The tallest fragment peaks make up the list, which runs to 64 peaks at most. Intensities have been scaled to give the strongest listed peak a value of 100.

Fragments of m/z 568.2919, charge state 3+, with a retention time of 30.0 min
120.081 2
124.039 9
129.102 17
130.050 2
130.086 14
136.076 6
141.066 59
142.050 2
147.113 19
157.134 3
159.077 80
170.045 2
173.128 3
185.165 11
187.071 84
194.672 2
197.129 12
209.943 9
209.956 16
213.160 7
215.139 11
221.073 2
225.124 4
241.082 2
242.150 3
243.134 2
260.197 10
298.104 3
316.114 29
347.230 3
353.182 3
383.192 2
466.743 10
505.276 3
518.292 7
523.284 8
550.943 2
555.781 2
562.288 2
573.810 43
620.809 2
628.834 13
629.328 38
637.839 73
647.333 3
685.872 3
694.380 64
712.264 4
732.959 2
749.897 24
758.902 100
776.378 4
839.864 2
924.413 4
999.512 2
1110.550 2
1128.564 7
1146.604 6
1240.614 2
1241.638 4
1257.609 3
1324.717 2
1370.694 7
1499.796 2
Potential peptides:
  GEEIQTLREEGNSLK - very strong
Error: +0.3 ppm | Matched intensity: 78% | Backbone bonds with an ion: 12 of 14 | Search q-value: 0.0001 | Protein match: Serine--tRNA ligase (serS, P73201) | Protein positions: 72-86 | Protein's organism: Synechocystis sp. | Neutral mass: 1701.854 Da
Interpreted peaks: 129.10 y1-H2O | 130.09 y1-NH3 | 147.11 y1 | 159.08 a2 | 187.07 b2 | 197.13 int. TL-H2O | 215.14 int. TL | 225.12 int. EI-H2O | 242.15 int. IQ | 243.13 int. EI | 260.20 y2 | 298.10 b3-H2O | 316.11 b3 | 347.23 y3 | 466.74 y8++ | 518.29 y5 | 523.28 y9++ | 562.29 precursor-H2O+++ | 573.81 y10++ | 628.83 y11-H2O++ | 629.33 y6-H2O | 637.84 y11++ | 647.33 y6 | 685.87 y12-NH3++ | 694.38 y12++ | 749.90 y13-H2O++ | 758.90 y13++ | 776.38 y7 | 1146.60 y10

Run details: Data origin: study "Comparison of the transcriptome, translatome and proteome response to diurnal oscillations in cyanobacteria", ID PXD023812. Organism(s): Synechocystis sp. PCC 6803 substr. GT-I. Sample conditions: strain: PCC 6803 substrain GT-I; material: cells; medium: BG-11; setting: turbidostat photobioreactor, artificial day-night light regime, 7% CO2. The proteins had been digested by trypsin. Tandem mass spectra were obtained on Q Exactive HF by means of HCD fragmentation.